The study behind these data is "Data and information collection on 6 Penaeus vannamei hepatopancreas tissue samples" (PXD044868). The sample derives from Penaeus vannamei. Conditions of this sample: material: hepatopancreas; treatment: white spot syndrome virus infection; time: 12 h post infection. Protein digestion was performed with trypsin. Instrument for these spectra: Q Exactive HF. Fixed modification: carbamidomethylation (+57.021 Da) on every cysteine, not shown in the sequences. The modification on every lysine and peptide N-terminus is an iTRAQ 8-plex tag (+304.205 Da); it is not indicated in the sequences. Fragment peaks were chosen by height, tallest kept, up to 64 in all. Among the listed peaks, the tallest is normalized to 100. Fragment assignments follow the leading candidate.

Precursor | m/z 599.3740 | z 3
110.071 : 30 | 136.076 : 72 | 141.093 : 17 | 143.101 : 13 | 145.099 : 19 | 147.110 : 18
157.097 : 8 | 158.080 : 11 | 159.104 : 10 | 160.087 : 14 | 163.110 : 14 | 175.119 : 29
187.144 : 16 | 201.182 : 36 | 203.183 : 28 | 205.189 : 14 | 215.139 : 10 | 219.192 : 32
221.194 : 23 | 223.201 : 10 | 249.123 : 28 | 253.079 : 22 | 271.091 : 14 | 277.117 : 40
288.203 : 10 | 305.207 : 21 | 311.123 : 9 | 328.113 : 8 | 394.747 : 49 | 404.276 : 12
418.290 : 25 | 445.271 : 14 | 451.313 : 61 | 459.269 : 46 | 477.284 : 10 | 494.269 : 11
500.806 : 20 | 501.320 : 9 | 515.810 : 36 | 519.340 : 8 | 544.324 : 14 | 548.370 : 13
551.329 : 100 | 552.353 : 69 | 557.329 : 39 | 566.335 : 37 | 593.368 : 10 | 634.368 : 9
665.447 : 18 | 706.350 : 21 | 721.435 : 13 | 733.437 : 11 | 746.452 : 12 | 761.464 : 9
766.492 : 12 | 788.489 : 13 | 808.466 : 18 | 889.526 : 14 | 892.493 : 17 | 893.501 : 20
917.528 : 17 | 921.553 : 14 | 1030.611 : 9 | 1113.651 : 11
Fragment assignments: y1 at 451.313 | b4++ at 394.747 | b5++ at 459.269 | b7-H2O++ at 557.329 | b7++ at 566.335 | b6++ at 515.810 | y3 at 665.447 | b5 at 917.528 | b4 at 788.489 | y4 at 766.492 | b7-H2O at 1113.651 | parent-H2O+++ at 593.368 | b6 at 1030.611
Best match: RVLDELTLTK - high
Modifications: only the fixed ones
Chemical formula: C66[13C]14H142N20[15N]2O23
Mass error: -1.5 ppm
Intensity explained: 26%
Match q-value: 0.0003
Source protein: Keratin, type I cytoskeletal 10 (KRT10, P13645)
Location: 257-266
Taxon: Homo sapiens
Neutral mass: 1795.100 Da